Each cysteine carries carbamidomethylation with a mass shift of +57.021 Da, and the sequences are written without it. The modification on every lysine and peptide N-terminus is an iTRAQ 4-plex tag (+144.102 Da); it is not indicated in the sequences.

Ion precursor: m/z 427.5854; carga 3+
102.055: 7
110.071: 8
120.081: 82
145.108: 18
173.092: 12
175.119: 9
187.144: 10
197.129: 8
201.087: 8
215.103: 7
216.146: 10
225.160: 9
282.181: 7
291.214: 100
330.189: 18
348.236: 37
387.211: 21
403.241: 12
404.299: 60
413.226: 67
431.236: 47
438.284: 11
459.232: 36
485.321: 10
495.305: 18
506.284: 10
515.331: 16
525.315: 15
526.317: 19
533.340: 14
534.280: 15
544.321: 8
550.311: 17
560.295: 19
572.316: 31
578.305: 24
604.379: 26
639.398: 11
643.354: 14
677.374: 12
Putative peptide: ANTFVAELK
Probability: 0.99
Modifications: only the fixed ones; Molecular formula: C53[13C]6H97N13[15N]2O16; Error: -2.8 ppm; Matched intensity: 64%; Protein match: Malate dehydrogenase, mitochondrial (Mdh2, P08249); Residues: 177-185; Species: Mus musculus; Precursor neutral mass: 1279.734 Da; Residues the ladder does not order: none
Peak labels: 291.214 y1, 404.299 y2, 533.340 y3, 604.379 y4, 216.146 b1, 330.189 b2, 431.236 b3, 578.305 b4, 677.374 b5, 515.331 y3-H2O, 413.226 b3-H2O, 560.295 b4-H2O, 403.241 a3, 550.311 a4, 173.092 internal AE-CO, 201.087 internal AE, 102.055 immonium E, 120.081 immonium F, 145.108 whole tag

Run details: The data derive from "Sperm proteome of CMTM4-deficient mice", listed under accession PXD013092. The sample is from Mus musculus. Experimental condition: material: sperm; itraq mix: Cmtm4 knockout and wild type. Protease for the digest: trypsin. MS instrument: Q Exactive.